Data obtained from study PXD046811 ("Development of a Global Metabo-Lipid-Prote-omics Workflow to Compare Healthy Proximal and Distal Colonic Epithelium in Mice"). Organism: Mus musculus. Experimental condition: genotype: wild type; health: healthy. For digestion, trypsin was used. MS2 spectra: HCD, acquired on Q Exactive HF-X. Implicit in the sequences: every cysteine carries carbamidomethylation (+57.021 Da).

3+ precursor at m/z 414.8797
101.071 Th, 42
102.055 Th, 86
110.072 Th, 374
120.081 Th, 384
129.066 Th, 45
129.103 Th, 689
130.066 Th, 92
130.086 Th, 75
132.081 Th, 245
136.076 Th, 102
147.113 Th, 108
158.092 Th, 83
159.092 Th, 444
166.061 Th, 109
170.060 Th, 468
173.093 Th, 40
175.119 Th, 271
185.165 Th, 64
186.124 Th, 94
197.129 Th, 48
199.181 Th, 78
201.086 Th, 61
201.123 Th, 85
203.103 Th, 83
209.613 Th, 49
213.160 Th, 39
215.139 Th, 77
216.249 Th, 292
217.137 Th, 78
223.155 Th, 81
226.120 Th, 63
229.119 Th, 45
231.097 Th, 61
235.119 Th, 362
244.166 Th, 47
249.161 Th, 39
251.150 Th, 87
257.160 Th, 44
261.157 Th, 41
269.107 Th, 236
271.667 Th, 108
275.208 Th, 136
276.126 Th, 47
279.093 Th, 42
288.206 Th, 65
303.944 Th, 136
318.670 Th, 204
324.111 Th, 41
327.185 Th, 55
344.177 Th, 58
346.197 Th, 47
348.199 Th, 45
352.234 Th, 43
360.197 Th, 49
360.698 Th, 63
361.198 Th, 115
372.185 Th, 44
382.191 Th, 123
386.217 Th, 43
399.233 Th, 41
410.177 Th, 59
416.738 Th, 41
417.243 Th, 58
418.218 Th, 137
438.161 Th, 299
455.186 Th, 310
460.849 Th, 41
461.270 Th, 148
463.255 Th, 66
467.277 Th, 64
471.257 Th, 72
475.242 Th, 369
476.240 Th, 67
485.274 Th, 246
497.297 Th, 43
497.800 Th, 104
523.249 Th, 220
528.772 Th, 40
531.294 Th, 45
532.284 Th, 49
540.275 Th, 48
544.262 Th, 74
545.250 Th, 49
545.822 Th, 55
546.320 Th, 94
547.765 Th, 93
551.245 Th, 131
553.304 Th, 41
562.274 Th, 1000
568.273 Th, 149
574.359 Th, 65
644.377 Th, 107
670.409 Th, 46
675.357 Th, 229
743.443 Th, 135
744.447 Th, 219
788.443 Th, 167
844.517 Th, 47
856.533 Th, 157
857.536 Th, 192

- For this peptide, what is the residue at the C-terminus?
  Arginine, R.

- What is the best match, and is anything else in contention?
  1) WMHLISGGWR 99%

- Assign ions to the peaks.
  * 110.072 = immonium H
* 158.092 = y1-NH3
* 159.092 = immonium W
* 175.119 = y1
* 209.613 = y3 2+
* 361.198 = y2
* 382.191 = MHL internal
* 418.218 = y3
* 455.186 = b3
* 463.255 = y8 2+
* 475.242 = y4
* 528.772 = y9 2+
* 540.275 = a4
* 544.262 = y5-H2O
* 545.250 = y5-NH3
* 562.274 = y5
* 568.273 = b4
* 675.357 = y6
* 788.443 = y7

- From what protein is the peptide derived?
  Active breakpoint cluster region-related protein (Abr, A0A571BG95), residues 269 to 278.

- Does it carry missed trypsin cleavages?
  There are none.